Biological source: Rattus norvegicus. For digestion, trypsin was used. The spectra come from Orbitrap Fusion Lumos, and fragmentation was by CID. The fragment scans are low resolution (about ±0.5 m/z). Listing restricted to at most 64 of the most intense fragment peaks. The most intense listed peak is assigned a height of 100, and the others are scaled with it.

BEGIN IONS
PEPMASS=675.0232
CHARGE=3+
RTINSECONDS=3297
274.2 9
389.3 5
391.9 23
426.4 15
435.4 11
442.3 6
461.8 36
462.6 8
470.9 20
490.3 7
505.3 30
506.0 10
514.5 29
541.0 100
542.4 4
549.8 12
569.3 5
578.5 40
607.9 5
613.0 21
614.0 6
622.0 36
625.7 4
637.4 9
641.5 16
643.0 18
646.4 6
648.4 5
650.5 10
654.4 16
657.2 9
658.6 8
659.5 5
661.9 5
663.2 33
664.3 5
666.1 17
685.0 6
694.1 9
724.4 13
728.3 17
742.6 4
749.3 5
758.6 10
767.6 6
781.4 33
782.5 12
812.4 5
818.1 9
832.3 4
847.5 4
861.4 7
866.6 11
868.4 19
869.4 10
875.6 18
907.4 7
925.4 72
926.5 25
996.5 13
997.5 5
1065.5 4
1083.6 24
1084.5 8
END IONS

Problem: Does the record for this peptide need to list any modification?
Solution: Yes, record a TMTpro tag on the N-terminus.

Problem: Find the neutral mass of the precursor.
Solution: Applying (m/z − 1.00728) × 3 yields 2022.048 Da.

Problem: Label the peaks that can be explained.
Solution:
* 274.2 = y2
* 389.3 = y3
* 391.9 = b4++
* 442.3 = b1
* 470.9 = b6++
* 490.3 = y4
* 514.5 = b7++
* 541.0 = b8-H2O++
* 542.4 = y11++
* 549.8 = b8++
* 578.5 = b9++
* 613.0 = b10-H2O++ or y13-NH3++
* 622.0 = b10++
* 637.4 = y5
* 641.5 = b11-H2O++
* 650.5 = b11++
* 654.4 = b3
* 694.1 = b12++
* 724.4 = y6
* 758.6 = b13-H2O++
* 767.6 = b13++
* 781.4 = y7
* 818.1 = b14++
* 866.6 = b15-H2O++
* 868.4 = y8
* 869.4 = y8 isotope
* 875.6 = b15++
* 907.4 = y9-H2O
* 925.4 = y9
* 926.5 = y9 isotope
* 996.5 = y10
* 997.5 = y10 isotope
* 1065.5 = y11-H2O
* 1083.6 = y11
* 1084.5 = y11 isotope

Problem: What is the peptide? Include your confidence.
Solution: (tmtpro)-HVLQSASAGSGSFTDVR, near certain, 99%

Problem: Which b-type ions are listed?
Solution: b1, b3, b4, b6, b7, b8, b9, b10, b11, b12, b13, b14 and b15.

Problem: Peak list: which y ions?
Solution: y2, y3, y4, y5, y6, y7, y8, y9, y10 and y11.

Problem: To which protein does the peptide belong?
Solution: Fibronectin (Fn1, P04937), residues 274 to 290.

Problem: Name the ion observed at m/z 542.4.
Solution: Peak m/z 542.4 -> y11++: the last 11 residues (SAGSGSFTDVR), charge 2+.